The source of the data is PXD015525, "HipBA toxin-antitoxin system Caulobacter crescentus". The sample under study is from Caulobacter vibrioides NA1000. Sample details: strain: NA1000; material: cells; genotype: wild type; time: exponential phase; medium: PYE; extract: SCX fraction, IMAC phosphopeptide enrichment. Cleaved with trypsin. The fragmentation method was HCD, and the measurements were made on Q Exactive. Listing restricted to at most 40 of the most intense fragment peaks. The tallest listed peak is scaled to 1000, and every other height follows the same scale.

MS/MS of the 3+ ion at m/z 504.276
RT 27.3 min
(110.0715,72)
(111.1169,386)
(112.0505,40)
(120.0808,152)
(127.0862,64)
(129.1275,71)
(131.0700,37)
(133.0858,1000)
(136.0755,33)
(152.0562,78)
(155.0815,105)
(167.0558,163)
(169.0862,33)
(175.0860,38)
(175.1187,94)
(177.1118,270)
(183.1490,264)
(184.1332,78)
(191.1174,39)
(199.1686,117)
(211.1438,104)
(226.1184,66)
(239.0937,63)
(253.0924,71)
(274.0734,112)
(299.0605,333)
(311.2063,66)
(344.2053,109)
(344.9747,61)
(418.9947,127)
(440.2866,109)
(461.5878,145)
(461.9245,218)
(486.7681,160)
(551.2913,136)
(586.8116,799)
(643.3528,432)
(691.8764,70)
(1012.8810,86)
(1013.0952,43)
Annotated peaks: y(1) = 175.1187; y(5)++ = 344.2053; y(8)++ = 486.7681; y(9)++ = 551.2913; y(10)++ = 586.8116; y(11)++ = 643.3528; y(12)++ = 691.8764; y(12)+++ = 461.5878; b(3) = 226.1184; y(12)+++ isotope = 461.9245
Top hit: AGPLAEGLDRLGWR
Assignment confidence: very strong
PTMs: none; Bonds covered: 7 of 13; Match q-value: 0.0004; Residues whose order the peaks leave open: A1-G2, G7-D9, R10-W13